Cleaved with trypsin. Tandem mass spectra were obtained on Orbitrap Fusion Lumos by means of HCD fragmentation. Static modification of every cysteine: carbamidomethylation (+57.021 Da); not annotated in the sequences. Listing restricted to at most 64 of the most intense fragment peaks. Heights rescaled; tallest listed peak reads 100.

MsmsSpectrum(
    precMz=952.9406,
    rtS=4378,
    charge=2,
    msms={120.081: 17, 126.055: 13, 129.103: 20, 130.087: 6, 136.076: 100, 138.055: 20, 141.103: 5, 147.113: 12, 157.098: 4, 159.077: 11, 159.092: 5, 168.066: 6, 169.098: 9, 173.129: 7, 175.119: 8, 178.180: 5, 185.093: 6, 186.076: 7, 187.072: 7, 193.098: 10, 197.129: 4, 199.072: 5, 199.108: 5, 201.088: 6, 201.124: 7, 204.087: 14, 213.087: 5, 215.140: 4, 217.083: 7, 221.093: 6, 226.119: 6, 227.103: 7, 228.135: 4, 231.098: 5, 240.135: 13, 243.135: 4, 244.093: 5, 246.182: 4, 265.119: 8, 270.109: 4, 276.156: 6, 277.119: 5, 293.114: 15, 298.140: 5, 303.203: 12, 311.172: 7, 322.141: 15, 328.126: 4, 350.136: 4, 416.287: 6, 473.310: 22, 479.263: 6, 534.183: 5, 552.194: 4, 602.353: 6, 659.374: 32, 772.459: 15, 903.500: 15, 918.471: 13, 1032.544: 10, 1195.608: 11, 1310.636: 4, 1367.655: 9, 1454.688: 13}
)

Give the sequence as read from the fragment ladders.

Given a precursor m/z of 952.9406 and a charge of 2+, the neutral mass equals 1903.867 Da.

Starting from water plus a proton (19.018), the y series reads from the C-terminus:
y1 147.113: +128.095 = K
y2 246.182: +99.069 = V
y3 303.203: +57.021 = G
y4 416.287: +113.084 = L/I
y5 473.310: +57.023 = G
y6 602.353: +129.043 = E
y7 659.374: +57.021 = G
y8 772.459: +113.085 = L/I
y9 903.500: +131.041 = M
y10 1032.544: +129.044 = E
y11 1195.608: +163.064 = Y
y12 1310.636: +115.028 = D
y13 1367.655: +57.019 = G
y14 1454.688: +87.033 = S
Mass difference, last y ion to MH+: 450.19 = a gap (residues unknown)

Series: b; read from: N-terminus; start: a proton (1.007):
b2 159.077: +158.070 = perhaps A + S, or G + T (order unknown)
b3 322.141: +163.064 = Y

The complement of y 1454.688 lies 129.05 from b 322.141: E

Together the steps give <158.070>YESGDYEMLGEGLGVK, with each open stretch written as its mass. Mass does not tell L from I, so L stands for either.

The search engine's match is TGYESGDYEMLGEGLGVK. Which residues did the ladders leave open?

158.070 = TG (calculated 158.069)
Calculated mass 1903.851 Da; observed 1903.867 Da.

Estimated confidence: 0.99
Fragment annotation: 129.103 is y(1)-H2O | 130.087 is y(1)-NH3 | 136.076 is Y immonium | 147.113 is y(1) | 157.098 is internal GV | 159.077 is b(2) | 187.072 is internal GE | 193.098 is internal GY-CO | 199.072 is internal ES-H2O | 217.083 is internal ES | 221.093 is internal GY | 228.135 is internal GLG | 244.093 is internal GEG | 246.182 is y(2) | 265.119 is internal YE-CO | 293.114 is internal YE | 303.203 is y(3) | 322.141 is b(3) | 350.136 is internal GYE | 416.287 is y(4) | 473.310 is y(5) | 602.353 is y(6) | 659.374 is y(7) | 772.459 is y(8) | 903.500 is y(9) | 1032.544 is y(10) | 1195.608 is y(11) | 1310.636 is y(12) | 1367.655 is y(13) | 1454.688 is y(14)